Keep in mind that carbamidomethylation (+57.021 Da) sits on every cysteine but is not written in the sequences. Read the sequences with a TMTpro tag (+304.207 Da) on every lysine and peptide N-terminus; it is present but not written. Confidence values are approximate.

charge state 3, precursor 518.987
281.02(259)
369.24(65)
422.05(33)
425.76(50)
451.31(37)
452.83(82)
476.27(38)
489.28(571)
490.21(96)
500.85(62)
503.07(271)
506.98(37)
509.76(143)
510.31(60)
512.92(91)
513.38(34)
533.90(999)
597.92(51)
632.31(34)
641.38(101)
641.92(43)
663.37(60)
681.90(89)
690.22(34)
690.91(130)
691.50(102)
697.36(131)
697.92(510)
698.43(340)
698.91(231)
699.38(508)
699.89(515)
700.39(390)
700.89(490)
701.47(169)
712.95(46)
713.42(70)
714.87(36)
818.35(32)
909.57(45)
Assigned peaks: 489.28 = y4, 818.35 = y7, 369.24 = b1^2+, 425.76 = b2^2+, 533.90 = b4^2+, 597.92 = b5^2+, 641.38 = b6^2+, 690.91 = b7^2+, 681.90 = b7-H2O^2+, 490.21 = y4 iso1
Candidate sequences:
- KLTDQSVR, 99%
Mods: only the fixed ones | Chemical formula: C55[13C]14H121N15[15N]4O20 | Theoretical neutral mass: 1553.9386 Da | Intensity explained: 31% | Protein match: Integral membrane protein (KY5_3601c, A0A291QAA5) | Protein's organism: Streptomyces formicae

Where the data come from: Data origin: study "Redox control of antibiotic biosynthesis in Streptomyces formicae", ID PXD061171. The origin of the sample is Streptomyces formicae. Recorded for this sample: material: whole-cell biomass; medium: SFM agar; time: 5 days growth. The proteins underwent trypsin digestion. The instrument was Orbitrap Eclipse, and the fragmentation method was CID. The fragment scans are low resolution (about ±0.5 m/z).